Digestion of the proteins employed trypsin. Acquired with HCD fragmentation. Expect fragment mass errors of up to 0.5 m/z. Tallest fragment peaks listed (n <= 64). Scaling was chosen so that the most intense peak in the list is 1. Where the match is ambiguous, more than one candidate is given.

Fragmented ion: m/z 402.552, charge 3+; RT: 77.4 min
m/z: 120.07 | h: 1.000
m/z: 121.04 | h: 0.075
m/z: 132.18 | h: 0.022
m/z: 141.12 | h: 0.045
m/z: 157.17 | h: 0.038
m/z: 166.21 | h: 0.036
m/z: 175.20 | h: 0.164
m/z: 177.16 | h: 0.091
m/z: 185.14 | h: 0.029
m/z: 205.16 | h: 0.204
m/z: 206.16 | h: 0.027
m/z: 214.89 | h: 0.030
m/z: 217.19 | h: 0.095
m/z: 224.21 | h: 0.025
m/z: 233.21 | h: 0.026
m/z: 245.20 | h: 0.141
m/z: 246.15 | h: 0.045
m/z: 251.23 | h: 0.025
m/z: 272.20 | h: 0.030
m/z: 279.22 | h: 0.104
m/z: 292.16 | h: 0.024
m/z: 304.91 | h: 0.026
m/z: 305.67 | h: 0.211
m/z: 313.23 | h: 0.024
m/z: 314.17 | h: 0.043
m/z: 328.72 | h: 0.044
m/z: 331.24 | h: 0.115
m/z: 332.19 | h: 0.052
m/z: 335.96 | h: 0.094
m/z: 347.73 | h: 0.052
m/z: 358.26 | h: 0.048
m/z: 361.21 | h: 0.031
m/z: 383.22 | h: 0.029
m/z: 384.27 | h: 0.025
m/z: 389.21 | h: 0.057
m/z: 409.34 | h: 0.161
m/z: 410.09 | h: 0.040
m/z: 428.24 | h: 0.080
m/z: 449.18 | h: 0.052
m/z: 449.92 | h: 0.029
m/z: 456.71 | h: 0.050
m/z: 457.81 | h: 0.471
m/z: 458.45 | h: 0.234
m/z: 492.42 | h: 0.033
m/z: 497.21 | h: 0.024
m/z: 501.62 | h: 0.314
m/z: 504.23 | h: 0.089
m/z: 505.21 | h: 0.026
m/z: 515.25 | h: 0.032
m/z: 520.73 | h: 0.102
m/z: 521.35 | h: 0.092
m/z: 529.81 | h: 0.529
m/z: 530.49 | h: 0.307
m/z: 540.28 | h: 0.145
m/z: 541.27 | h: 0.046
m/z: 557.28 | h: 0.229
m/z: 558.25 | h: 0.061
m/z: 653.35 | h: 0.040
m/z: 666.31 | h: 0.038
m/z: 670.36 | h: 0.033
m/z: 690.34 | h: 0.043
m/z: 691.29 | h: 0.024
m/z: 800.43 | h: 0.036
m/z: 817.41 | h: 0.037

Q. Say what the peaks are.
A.
  175.20 y1
  331.24 y2
  557.28 y4
  279.22 y4^2
  670.36 y5
  335.96 y5^2
  817.41 y6
  409.34 y6^2
  457.81 y7^2
  305.67 y7^3
  501.62 y8^2
  529.81 y9^2
  205.16 b2
  292.16 b3
  389.21 b4
  313.23 y2-H2O
  314.17 y2-NH3
  540.28 y4-NH3
  177.16 a2
  120.07 immonium F
  541.27 y4-NH3 13C
  558.25 y4 13C

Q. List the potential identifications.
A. FGSPFIPERR
Match confidence: secure, 99%